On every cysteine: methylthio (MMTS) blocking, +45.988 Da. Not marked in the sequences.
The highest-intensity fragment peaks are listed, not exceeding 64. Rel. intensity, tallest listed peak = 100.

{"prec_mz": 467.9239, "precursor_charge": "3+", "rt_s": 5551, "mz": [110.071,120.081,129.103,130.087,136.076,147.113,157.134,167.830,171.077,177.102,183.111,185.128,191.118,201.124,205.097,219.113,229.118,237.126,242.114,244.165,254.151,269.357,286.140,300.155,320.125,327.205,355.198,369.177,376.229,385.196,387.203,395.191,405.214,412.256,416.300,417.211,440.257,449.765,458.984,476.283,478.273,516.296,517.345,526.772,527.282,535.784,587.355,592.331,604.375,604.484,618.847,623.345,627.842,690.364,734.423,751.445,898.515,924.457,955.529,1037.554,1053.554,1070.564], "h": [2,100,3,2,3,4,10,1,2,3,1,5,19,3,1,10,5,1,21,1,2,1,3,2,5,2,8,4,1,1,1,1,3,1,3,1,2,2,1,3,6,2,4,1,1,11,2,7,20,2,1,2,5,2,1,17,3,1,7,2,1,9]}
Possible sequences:
1. FALDGFFSTIRK (0.99)
Molecular formula: C67H100N16O17
Intensity explained: 79%
Bonds covered: 10 of 11
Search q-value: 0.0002
Observed mass: 1400.750 Da
Order not fixed by the main ion series: I10-R11
Fragment assignments: imm F at 120.081, y1-18 at 129.103, y1-17 at 130.087, y1 at 147.113, internal AL-28 at 157.134, internal GF-28 at 177.102, internal AL at 185.128, a2 at 191.118, internal LD-28 at 201.124, internal GF at 205.097, b2 at 219.113, internal LD at 229.118, internal LDG at 286.140, internal ALD at 300.155, internal DGF at 320.125, y6(2+) at 376.229, y3 at 416.300, y7(2+) at 449.765, y8(2+) at 478.273, y4 at 517.345, y9-18(2+) at 526.772, y9-17(2+) at 527.282, y9(2+) at 535.784, y5-17 at 587.355, y10(2+) at 592.331, y5 at 604.375, y11-18(2+) at 618.847, y11(2+) at 627.842, y6-17 at 734.423, y6 at 751.445, y7 at 898.515, y8 at 955.529, y9-17 at 1053.554, y9 at 1070.564

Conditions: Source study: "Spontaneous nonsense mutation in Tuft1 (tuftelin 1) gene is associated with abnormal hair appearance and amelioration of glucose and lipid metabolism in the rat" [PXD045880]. Sample source (organism): Rattus norvegicus. Sample details: strain: BXH6 recombinant inbred; material: liver; genotype: wild type. Proteins were proteolysed with trypsin. Mass spectrometer Orbitrap Exploris 480, fragmentation HCD.